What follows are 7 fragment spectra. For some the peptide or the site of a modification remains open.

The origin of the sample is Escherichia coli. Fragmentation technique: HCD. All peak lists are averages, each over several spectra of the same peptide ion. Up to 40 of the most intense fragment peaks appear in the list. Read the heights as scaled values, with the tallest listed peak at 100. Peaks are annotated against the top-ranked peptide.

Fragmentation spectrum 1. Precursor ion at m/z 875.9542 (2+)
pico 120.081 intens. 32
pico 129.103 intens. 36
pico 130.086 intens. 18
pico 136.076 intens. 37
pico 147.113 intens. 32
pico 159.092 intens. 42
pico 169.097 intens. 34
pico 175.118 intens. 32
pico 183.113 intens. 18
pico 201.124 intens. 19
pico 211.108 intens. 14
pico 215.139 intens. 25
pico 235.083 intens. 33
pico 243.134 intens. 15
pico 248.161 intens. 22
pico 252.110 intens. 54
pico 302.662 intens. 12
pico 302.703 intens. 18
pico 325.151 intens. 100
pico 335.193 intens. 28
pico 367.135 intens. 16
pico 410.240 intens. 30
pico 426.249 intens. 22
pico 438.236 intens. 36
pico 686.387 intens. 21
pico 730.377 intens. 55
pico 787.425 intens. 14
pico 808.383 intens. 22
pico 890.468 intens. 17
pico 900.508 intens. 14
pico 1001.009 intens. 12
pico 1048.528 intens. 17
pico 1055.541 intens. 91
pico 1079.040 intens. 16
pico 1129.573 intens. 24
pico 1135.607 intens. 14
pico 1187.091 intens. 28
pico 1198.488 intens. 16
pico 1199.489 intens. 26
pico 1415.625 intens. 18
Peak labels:
147.113  y1
248.161  y2
730.377  y7
1055.541  y10
243.134  b2
129.103  y1-H2O
130.086  y1-NH3
215.139  a2
159.092  imm. W
Sequence: EIPAWVPLDPAAQN(+0.98)TK
Estimated confidence: 90%
Other candidates: n/a
Order not fixed by the main ion series: E1-I2, P3-V6, P7-D9, P10-N14

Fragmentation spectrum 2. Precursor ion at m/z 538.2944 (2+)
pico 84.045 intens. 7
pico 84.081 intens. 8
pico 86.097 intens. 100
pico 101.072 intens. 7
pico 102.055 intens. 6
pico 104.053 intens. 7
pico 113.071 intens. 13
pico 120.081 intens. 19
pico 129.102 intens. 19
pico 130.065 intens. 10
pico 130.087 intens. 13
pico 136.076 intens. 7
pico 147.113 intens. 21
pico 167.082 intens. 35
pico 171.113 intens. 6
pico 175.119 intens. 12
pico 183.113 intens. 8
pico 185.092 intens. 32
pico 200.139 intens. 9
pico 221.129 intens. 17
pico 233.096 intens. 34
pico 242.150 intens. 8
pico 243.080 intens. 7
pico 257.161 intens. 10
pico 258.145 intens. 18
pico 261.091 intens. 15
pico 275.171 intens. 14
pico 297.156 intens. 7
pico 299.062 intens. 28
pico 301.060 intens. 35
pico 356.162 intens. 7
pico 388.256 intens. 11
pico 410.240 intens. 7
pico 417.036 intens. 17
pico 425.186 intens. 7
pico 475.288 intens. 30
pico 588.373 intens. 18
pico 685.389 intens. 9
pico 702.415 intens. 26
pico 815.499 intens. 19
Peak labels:
147.113  y1
275.171  y2
388.256  y3
475.288  y4
588.373  y5
702.415  y6
815.499  y7
261.091  b2
129.102  y1-H2O
130.087  y1-NH3
257.161  y2-H2O
258.145  y2-NH3
685.389  y6-NH3
243.080  b2-H2O
356.162  b3-H2O
102.055  a1
233.096  a2
242.150  LQ internal
84.045  imm. E-H2O
84.081  imm. K-NH3
86.097  imm. L/I
101.072  imm. Q
104.053  imm. M
Sequence: EMLNLSLQK
Estimated confidence: 99%
Other candidates: n/a
Order not fixed by the main ion series: E1-M2

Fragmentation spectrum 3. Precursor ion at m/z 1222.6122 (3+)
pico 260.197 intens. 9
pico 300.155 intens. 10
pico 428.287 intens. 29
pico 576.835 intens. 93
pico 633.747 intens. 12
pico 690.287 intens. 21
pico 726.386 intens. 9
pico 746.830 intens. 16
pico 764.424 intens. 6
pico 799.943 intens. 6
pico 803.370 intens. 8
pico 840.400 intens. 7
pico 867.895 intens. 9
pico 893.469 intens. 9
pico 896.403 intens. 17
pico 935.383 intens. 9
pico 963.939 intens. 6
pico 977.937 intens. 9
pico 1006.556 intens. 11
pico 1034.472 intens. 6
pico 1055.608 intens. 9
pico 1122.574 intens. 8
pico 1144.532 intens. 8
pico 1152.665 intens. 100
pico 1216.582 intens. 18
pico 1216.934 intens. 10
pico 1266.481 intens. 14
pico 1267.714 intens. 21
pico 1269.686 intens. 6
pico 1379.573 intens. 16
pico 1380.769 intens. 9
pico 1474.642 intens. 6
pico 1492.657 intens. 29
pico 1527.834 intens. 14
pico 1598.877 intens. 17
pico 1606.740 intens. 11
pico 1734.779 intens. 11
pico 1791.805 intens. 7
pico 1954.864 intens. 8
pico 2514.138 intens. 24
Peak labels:
260.197  y2
428.287  y4
1055.608  y10
1152.665  y11
576.835  y11^2
1380.769  y13
1527.834  y14
764.424  y14^2
1598.877  y15
799.943  y15^2
935.383  b8
1266.481  b11
633.747  b11^2
1379.573  b12
690.287  b12^2
1492.657  b13
746.830  b13^2
803.370  b14^2
1734.779  b15
867.895  b15^2
1791.805  b16
896.403  b16^2
1954.864  b17
977.937  b17^2
1034.472  b18^2
1474.642  b13-H2O
1216.934  parent-NH3^3
300.155  LEG internal
Sequence: EGDYQRADESDLILEGYIAFLDPPKETTAPALK
Estimated confidence: 99%
Other candidates: n/a
Order not fixed by the main ion series: E1-D8, E9-D11, L21-D22, P24-A29, P30-A31, L32-K33

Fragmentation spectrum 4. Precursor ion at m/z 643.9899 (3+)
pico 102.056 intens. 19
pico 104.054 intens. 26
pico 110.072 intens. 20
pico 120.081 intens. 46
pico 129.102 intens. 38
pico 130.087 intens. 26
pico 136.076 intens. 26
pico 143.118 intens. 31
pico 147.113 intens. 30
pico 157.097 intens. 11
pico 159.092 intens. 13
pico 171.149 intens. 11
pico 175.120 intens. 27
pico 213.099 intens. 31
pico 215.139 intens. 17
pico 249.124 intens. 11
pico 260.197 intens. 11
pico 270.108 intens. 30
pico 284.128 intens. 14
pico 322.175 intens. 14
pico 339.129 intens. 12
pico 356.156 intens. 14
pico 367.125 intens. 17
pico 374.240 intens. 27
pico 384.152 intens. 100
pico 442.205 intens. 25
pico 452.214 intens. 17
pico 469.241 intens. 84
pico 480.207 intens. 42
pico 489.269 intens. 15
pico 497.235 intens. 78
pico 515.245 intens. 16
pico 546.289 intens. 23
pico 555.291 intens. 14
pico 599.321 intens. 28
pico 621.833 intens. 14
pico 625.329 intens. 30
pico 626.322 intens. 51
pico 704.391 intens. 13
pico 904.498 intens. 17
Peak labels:
213.099  y2
284.128  y3
442.205  y5
555.291  y6
626.322  y7
102.056  a1
249.124  a2
110.072  imm. H
120.081  imm. F
Sequence: EFAEATGIDSLAVAIGTAHG
Estimated confidence: 90%
Other candidates: n/a
Order not fixed by the main ion series: E1-V13, G16-T17, H19-G20

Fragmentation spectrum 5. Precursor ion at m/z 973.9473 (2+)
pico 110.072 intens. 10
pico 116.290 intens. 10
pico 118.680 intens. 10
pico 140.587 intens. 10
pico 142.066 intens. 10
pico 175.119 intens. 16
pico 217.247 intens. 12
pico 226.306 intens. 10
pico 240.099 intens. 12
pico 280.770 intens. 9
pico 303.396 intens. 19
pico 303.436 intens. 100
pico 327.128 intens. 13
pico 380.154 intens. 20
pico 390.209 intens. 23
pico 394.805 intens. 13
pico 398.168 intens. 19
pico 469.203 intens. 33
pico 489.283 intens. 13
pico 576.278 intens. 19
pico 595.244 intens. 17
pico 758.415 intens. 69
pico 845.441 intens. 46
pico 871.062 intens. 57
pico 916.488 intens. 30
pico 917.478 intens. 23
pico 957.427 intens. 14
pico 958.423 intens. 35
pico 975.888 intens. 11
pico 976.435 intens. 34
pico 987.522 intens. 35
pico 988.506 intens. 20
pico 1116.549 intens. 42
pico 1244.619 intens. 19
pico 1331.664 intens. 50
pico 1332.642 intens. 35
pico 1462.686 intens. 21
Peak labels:
175.119  y1
390.209  y3
489.283  y4
758.415  y7
845.441  y8
916.488  y9
987.522  y10
1116.549  y11
1244.619  y12
1331.664  y13
240.099  b2
327.128  b3
398.168  b4
469.203  b5
380.154  b4-H2O
917.478  y9 M+1
Sequence: E(-18.01)QSAAM(+15.99)SQEAASPATVQSR
Estimated confidence: 99%
Other candidates: n/a
Order not fixed by the main ion series: E1-Q2, P13-T15, Q17-S18

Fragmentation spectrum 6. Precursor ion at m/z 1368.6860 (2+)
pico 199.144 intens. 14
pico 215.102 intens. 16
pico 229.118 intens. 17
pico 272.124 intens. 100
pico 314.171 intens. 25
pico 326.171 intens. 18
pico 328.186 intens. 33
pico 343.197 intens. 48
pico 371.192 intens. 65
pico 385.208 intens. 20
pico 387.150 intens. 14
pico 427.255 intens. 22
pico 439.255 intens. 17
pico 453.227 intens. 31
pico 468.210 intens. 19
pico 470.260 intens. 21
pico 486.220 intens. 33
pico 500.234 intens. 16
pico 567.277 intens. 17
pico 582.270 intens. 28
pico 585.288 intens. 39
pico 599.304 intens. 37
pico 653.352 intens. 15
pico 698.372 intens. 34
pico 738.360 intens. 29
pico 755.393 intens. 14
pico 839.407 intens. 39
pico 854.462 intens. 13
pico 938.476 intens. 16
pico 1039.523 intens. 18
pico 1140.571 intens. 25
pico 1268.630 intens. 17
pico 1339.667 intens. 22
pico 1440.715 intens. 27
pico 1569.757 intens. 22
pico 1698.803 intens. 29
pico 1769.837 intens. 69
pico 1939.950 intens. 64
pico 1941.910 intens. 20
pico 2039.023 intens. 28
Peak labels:
1268.630  y24^2
Sequence: EASTDEPGVN(+0.98)DLFTVGTVASILQMLK
Estimated confidence: 60%
Other candidates: LLIDADGVADVPVEGNGAAVYTNMFGK 5%
The fragments do not clearly separate these candidates.

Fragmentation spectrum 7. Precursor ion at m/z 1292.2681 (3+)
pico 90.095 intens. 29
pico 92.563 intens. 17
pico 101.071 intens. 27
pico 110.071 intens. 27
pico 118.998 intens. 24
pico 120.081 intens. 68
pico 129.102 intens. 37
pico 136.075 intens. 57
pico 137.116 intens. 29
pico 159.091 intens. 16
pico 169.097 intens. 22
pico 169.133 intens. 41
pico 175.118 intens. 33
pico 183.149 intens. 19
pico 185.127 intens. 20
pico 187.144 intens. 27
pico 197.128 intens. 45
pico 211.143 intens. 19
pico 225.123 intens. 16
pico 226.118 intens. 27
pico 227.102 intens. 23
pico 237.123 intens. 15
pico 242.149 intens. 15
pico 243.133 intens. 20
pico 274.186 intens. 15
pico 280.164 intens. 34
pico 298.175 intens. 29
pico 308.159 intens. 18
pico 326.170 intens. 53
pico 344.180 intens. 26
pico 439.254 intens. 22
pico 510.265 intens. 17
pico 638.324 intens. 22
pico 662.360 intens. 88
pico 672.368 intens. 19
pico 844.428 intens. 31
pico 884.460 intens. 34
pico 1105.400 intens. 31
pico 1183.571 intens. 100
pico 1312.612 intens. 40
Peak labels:
175.118  y1
510.265  y4
638.324  y5
884.460  y7
1183.571  y10
1312.612  y11
243.133  b2
344.180  b3
225.123  b2-H2O
326.170  b3-H2O
439.254  b4-H2O
169.133  PV-CO internal
183.149  LP-CO internal
185.127  AL internal
197.128  PV internal
211.143  LP internal
226.118  QP internal
227.102  EP internal
242.149  IQ internal
280.164  PVT-H2O internal
298.175  PVT internal
101.071  imm. Q
120.081  imm. F
136.075  imm. Y
Sequence: ELTIQPGCSSGQACENALPVTYSNVEPSDFVQTFSR
Estimated confidence: 60%
Other candidates: n/a